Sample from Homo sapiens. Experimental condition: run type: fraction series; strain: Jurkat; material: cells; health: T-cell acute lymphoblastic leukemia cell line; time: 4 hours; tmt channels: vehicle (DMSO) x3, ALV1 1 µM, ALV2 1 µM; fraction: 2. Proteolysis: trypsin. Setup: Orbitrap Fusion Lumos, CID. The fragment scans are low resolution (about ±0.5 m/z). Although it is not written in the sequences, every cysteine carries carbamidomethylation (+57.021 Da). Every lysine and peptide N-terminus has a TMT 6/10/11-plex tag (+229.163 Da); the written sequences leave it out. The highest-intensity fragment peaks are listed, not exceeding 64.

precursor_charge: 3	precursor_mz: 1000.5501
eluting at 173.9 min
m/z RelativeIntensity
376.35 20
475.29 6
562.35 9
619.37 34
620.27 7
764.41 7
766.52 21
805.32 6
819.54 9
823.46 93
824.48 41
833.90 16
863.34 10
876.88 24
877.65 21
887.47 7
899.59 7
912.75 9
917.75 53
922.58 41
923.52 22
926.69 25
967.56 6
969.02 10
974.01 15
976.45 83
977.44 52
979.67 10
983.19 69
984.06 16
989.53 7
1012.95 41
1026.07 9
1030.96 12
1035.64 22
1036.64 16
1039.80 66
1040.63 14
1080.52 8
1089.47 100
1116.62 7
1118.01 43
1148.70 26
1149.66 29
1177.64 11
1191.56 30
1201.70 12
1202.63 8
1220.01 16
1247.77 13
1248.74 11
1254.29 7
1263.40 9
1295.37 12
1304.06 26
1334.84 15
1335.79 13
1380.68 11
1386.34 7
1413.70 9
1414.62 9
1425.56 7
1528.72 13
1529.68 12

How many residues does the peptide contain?
24 residues in total.

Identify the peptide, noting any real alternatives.
  ATPTTCDPQLVDHSVLLVGFGSVK (prob. 99%)

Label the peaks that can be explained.
376.35 (y1) | 475.29 (y2) | 562.35 (y3) | 619.37 (y4) | 620.27 (y4 13C) | 766.52 (y5) | 805.32 (y6-H2O) | 823.46 (y6) | 824.48 (y6 13C) | 833.90 (b13 2+) | 876.88 (b14 2+) | 922.58 (y7) | 923.52 (y7 13C) | 926.69 (b15 2+) | 974.01 (b16-H2O 2+) | 976.45 (b7) | 977.44 (b7 13C) | 983.19 (b16 2+) | 1012.95 (y17 2+) | 1035.64 (y8) | 1036.64 (y8 13C) | 1039.80 (b17 2+) | 1080.52 (b18-NH3 2+ or b18-H2O 2+) | 1089.47 (b18 2+) | 1118.01 (b19 2+) | 1148.70 (y9) | 1191.56 (b20 2+) | 1201.70 (b9) | 1202.63 (b9 13C) | 1220.01 (b21 2+) | 1247.77 (y10) | 1248.74 (y10 13C) | 1254.29 (b22-H2O 2+) | 1263.40 (b22 2+) | 1334.84 (y11) | 1335.79 (y11 13C) | 1413.70 (b11) | 1414.62 (b11 13C) | 1528.72 (b12) | 1529.68 (b12 13C)

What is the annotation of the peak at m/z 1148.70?
m/z: 1148.70 | Ion: y9 | Description: the last 9 residues (LLVGFGSVK), charge 1+

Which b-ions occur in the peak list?
b7, b9, b11, b12, b13, b14, b15, b16, b17, b18, b19, b20, b21 and b22.

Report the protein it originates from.
Cathepsin W (CTSW, P56202), residues 279 to 302.

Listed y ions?
y1, y2, y3, y4, y5, y6, y7, y8, y9, y10, y11 and y17.